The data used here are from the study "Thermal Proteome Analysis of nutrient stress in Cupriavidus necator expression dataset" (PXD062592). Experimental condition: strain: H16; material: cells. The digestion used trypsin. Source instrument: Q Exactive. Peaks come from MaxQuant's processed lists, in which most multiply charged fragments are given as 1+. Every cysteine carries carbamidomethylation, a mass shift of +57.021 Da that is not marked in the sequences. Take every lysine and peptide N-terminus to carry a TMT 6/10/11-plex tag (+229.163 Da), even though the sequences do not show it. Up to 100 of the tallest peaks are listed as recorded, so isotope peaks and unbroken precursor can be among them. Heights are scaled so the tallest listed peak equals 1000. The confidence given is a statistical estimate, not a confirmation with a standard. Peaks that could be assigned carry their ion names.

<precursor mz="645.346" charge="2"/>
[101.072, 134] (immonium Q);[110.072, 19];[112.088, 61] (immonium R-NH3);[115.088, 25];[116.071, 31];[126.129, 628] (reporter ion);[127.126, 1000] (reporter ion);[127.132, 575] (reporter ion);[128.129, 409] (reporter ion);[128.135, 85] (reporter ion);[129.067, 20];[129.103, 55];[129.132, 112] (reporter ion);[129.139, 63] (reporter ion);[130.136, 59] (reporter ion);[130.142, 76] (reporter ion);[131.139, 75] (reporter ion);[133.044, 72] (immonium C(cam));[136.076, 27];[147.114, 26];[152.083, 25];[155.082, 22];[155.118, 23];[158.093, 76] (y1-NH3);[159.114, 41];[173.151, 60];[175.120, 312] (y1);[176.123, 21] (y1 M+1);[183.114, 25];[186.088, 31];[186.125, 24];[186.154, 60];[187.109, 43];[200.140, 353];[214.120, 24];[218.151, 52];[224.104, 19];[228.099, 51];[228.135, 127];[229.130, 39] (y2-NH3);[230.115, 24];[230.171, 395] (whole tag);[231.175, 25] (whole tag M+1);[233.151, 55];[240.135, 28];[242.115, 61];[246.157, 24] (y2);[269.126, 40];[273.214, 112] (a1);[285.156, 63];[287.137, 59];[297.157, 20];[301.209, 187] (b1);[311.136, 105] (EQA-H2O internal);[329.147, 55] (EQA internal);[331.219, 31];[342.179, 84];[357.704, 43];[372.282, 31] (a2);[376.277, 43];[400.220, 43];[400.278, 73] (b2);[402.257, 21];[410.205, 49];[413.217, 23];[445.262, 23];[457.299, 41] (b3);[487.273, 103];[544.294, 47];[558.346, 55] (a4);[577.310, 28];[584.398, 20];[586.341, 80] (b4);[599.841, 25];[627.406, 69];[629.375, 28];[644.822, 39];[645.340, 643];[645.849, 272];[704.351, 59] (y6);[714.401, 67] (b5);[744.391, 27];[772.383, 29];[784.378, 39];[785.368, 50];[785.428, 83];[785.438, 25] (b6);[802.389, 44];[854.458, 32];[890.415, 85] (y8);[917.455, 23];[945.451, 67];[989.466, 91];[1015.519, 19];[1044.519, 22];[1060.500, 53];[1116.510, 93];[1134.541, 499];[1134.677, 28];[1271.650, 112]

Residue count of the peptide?
Its length is 10 residues.

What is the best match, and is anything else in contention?
AVGEQACVAR
Conf.: 0.99

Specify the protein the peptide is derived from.
Diguanylate cyclase (H16_A0969, Q0KD09), residues 407 to 416.

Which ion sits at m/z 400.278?
m/z 400.278, ion b2, the first 2 residues (AV), charge 1+.

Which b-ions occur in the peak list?
b1, b2, b3, b4, b5 and b6.

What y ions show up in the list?
y1, y2, y6 and y8.